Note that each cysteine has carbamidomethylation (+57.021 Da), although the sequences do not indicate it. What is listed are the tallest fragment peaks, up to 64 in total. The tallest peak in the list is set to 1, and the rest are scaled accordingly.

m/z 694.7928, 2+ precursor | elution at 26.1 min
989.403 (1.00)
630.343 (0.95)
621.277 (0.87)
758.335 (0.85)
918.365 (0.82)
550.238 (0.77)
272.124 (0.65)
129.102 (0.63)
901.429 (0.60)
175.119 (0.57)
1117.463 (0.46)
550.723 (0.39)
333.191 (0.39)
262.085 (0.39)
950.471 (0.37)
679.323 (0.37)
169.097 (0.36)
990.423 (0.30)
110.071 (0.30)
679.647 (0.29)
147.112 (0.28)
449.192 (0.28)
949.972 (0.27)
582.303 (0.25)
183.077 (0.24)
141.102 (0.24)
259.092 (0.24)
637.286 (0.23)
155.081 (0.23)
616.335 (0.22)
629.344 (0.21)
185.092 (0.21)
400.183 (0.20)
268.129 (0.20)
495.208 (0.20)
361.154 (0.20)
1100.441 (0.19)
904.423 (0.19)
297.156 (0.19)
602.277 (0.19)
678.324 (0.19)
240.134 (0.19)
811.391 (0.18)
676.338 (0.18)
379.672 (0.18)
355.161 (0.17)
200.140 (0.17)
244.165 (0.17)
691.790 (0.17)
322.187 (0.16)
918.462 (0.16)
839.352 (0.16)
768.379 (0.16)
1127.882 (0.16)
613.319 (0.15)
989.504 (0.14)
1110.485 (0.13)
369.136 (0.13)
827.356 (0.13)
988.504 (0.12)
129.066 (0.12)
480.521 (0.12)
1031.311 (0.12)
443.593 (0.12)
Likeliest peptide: DGVQACHATGCGR
P(correct): 99%
Calculated mass: 1387.5721 Da | Mass error: -0.8 ppm | Matched intensity: 41% | Backbone bonds with an ion: 8 of 12 | From protein: IgGFc-binding protein (FCGBP, Q9Y6R7) | Protein's organism: Homo sapiens | Precursor neutral mass: 1387.571 Da | Order not fixed by the main ion series: D1-V3, G10-G12
Peak identities: [(110.071, "H immonium"), (175.119, "y1"), (272.124, "b3"), (369.136, "int(ACH)"), (379.672, "y7²⁺"), (400.183, "b4"), (449.192, "y4"), (495.208, "y9²⁺"), (550.238, "y5"), (550.723, "y10-NH3²⁺"), (621.277, "y6"), (758.335, "y7"), (839.352, "b8"), (918.365, "y8"), (989.403, "y9"), (1100.441, "y10-NH3"), (1117.463, "y10")]

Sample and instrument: The sample under study is from Homo sapiens. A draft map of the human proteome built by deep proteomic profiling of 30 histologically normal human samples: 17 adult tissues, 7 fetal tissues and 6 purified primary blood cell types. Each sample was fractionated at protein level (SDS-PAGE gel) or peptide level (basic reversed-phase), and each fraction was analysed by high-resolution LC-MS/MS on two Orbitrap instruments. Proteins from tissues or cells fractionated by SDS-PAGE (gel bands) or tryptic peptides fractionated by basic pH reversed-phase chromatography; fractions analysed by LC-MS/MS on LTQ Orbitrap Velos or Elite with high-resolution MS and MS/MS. Experimental condition: clinical group: histologically normal; time: adult; material: rectum; extract: SDS-PAGE gel protein fractionation; method: gel fractionation, LTQ Orbitrap Elite; fraction: 11. How were the ions fragmented? By HCD.